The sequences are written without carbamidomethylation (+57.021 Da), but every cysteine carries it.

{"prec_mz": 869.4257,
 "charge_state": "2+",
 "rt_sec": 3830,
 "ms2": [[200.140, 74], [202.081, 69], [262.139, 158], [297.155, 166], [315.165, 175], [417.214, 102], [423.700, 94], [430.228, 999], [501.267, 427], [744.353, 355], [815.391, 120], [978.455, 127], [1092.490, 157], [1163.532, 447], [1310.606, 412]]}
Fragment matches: 202.081 = SN internal | 262.139 = y2 | 297.155 = b3-H2O | 315.165 = b3 | 430.228 = y4 | 501.267 = y5 | 744.353 = y8 | 815.391 = y9 | 978.455 = y10 | 1092.490 = y11 | 1163.532 = y12 | 1310.606 = y13
Proposed sequence: LSNLFANYAGADAPADK (prob. 99%)
Mods: none
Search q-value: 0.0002
Source protein: Myosin-7 (Myh7, Q91Z83)
Taxon: Mus musculus
Observed mass: 1736.837 Da
Specificity: one end was not made by the enzyme

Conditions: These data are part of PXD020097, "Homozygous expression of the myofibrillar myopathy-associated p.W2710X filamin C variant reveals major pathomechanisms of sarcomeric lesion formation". The sample was prepared from Mus musculus. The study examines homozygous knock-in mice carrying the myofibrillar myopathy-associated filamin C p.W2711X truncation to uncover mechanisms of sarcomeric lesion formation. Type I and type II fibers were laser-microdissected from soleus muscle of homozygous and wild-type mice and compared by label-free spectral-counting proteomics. Experimental condition: material: soleus muscle fiber sarcoplasm, laser-microdissected; extract: tryptic digest. The protein sample was treated with trypsin for digestion. Acquisition was done on Q Exactive.